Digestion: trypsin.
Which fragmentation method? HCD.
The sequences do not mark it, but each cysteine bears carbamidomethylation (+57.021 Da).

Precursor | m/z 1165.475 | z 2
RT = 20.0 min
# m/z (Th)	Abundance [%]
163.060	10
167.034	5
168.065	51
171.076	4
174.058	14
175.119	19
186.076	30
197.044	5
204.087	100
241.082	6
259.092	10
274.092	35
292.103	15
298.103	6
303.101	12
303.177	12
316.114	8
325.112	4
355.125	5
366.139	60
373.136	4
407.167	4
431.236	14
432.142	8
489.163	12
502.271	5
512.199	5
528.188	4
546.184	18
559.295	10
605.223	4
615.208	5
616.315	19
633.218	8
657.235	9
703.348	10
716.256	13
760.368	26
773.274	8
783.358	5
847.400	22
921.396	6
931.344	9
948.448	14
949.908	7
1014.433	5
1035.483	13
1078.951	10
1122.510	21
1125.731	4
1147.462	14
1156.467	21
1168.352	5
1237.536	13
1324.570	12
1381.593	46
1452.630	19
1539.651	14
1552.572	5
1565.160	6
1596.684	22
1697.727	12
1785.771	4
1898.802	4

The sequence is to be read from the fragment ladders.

The precursor appears at m/z 1165.475 with charge 2+; its neutral mass is 2328.935 Da.

Reading the y ions from the C-terminus, with water plus a proton (19.018) as the start:
y1 175.119: +156.101 = R
y2 303.177: +128.058 = Q
y3 431.236: +128.059 = Q
y4 502.271: +71.035 = A
y5 559.295: +57.024 = G
y6 616.315: +57.020 = G
y7 703.348: +87.033 = S
y8 760.368: +57.020 = G
y9 847.400: +87.032 = S
y10 948.448: +101.048 = T
y11 1035.483: +87.035 = S
y12 1122.510: +87.027 = S
y13 1237.536: +115.026 = D
y14 1324.570: +87.034 = S
y15 1381.593: +57.023 = G
y16 1452.630: +71.037 = A
y17 1539.651: +87.021 = S
y18 1596.684: +57.033 = G
y19 1697.727: +101.043 = T
y(n) 1898.802: +201.075 = a mass that would fit N + S
Between the last y ion and the whole peptide (MH+): 431.14 = a stretch that the mass alone does not identify

From a start of one proton (1.007), the b ions read from the N-terminal end:
b1 174.058: +173.051 = M with the terminal +42.01
b2 303.101: +129.043 = E
b3 432.142: +129.041 = E
b4 489.163: +57.021 = G
b5 546.184: +57.021 = G
b6 633.218: +87.034 = S

The matched peptide reads [Acetyl]-MEEGGSTGSAGSDSSTSGSGGAQQR and has a calculated mass of 2328.936 Da.

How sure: confident, 99%
Marked peaks:
174.058 b(1)
175.119 y(1)
241.082 int. EE-H2O
259.092 int. EE
298.103 int. EEG-H2O
303.101 b(2)
303.177 y(2)
316.114 int. EEG
373.136 int. EEGG
431.236 y(3)
432.142 b(3)
489.163 b(4)
502.271 y(4)
546.184 b(5)
559.295 y(5)
605.223 a(6)
615.208 b(6)-H2O
616.315 y(6)
633.218 b(6)
703.348 y(7)
716.256 b(7)-H2O
760.368 y(8)
773.274 b(8)-H2O
847.400 y(9)
921.396 y(21) 2+
931.344 b(10)-H2O
948.448 y(10)
949.908 y(22) 2+
1014.433 y(23) 2+
1035.483 y(11)
1078.951 y(24) 2+
1122.510 y(12)
1156.467 precursor-H2O 2+
1237.536 y(13)
1324.570 y(14)
1381.593 y(15)
1452.630 y(16)
1539.651 y(17)
1552.572 b(17)-H2O
1596.684 y(18)
1697.727 y(19)
1898.802 y(22)